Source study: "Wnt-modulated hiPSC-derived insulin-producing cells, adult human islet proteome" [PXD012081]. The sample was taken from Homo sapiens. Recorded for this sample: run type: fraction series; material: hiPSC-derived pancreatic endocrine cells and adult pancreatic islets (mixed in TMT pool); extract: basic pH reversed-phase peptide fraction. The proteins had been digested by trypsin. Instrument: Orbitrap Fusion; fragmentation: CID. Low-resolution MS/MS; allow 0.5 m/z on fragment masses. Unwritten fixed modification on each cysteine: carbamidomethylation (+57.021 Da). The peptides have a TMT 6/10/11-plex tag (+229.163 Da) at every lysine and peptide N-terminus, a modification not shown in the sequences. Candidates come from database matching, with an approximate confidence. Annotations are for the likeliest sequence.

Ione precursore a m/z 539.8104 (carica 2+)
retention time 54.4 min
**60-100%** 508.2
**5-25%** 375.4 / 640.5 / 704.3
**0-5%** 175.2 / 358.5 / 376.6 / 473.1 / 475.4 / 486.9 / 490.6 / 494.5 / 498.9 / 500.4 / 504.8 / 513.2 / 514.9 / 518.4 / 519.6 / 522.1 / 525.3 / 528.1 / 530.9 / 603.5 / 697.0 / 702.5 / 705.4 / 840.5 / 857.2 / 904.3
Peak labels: 375.4 = y3, 704.3 = b4, 530.9 = parent-H2O(2+), 376.6 = y3 iso1, 358.5 = y3-NH3, 705.4 = b4 iso1
Possible sequences:
* M(ox)VLDSLR (99%)
Modified residues: oxidation on M1 | Theoretical neutral mass: 1077.6055 Da | Mass error: +0.7 ppm | Share of listed intensity explained: 20% | Protein: Solute carrier family 35 member F6 (SLC35F6, Q8N357)